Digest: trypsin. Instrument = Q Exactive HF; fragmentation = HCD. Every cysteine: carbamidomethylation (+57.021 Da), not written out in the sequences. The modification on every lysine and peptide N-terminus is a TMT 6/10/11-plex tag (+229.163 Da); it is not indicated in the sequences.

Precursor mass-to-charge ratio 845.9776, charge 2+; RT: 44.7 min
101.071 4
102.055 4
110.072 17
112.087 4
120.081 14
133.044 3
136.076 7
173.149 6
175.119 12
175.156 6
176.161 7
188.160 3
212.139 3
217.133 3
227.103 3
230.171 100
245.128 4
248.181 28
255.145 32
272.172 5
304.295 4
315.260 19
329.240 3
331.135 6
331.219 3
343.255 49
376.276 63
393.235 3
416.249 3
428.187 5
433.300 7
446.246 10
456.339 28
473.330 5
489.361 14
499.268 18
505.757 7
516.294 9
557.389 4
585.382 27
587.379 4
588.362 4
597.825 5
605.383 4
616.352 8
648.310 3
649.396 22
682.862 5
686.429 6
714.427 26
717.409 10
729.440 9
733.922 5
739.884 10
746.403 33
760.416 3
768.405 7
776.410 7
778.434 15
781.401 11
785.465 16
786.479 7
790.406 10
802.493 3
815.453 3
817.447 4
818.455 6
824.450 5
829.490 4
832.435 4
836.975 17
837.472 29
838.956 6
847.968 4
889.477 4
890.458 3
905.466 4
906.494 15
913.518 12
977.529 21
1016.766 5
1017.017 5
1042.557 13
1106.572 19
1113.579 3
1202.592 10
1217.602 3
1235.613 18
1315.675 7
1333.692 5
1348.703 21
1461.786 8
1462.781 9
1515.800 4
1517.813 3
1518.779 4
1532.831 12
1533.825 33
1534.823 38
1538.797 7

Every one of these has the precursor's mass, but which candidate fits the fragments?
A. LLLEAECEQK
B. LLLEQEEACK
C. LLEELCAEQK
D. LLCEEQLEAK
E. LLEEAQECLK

E fits best.

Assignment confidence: 0.99
Explained peaks:
101.071	Imm-Q
102.055	Imm-E
133.044	Imm-C(cam)
230.171	whole tag
315.260	a1
343.255	b1
376.276	y1
456.339	b2
489.361	y2
557.389	a3
585.382	b3
649.396	y3
686.429	a4
714.427	b4
760.416	y4-18
778.434	y4
785.465	b5
836.975	prec-18^2
837.472	prec-17^2
906.494	y5
913.518	b6
977.529	y6
1042.557	b7
1106.572	y7
1202.592	b8
1217.602	y8-18
1235.613	y8
1315.675	b9
1348.703	y9